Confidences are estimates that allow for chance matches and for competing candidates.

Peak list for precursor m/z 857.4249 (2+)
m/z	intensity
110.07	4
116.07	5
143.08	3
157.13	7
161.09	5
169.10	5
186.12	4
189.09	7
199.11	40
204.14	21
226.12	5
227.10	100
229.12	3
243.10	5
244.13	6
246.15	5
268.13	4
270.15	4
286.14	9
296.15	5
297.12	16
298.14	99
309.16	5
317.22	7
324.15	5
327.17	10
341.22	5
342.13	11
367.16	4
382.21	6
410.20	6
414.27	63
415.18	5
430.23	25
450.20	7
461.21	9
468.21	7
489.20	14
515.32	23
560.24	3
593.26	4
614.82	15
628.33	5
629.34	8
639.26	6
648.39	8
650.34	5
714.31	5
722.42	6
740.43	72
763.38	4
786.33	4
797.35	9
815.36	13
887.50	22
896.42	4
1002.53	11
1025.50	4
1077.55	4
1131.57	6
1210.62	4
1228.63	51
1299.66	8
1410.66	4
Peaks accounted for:
| m/z | ion |
|---|---|
| 204.14 | y2 +KG |
| 317.22 | y3 +L |
| 414.27 | y4 +P |
| 515.32 | y5 +T |
| 740.43 | y7 +PQ |
| 887.50 | y8 +F |
| 1002.53 | y9 +D |
| 1131.57 | y10 +E |
| 1228.63 | y11 +P |
| 614.82 | y11++ |
| 1299.66 | y12 +A |
| 650.34 | y12++ |
| 763.38 | y14++ +PE |
| 189.09 | b2 +ST |
| 286.14 | b3 +P |
| 415.18 | b4 +E |
| 186.12 | y2-H2O |
| 722.42 | y7-H2O |
| 1210.62 | y11-H2O |
| 268.13 | b3-H2O |
| 468.21 | b5-H2O |
| 161.09 | a2 |
| 169.10 | int. AP |
| 199.11 | int. TP |
| 226.12 | int. PQ |
| 227.10 | int. PE |
| 298.14 | int. PEA |
| 309.16 | int. PQT-H2O |
| 327.17 | int. PQT |
| 342.13 | int. PED |
| 489.20 | int. PEDF |
| 639.26 | int. PEAPED |
| 714.31 | int. PEDFPQ |
Peptide call: STPEAPEDFPQTPLKG - 0.99
Modifications: none | Calculated mass: 1712.8257 Da | Error: +5.5 ppm | Intensity explained: 77% | Organism: Homo sapiens | Measured neutral mass: 1712.835 Da

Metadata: The specimen is from Homo sapiens. Ions fragmented via HCD.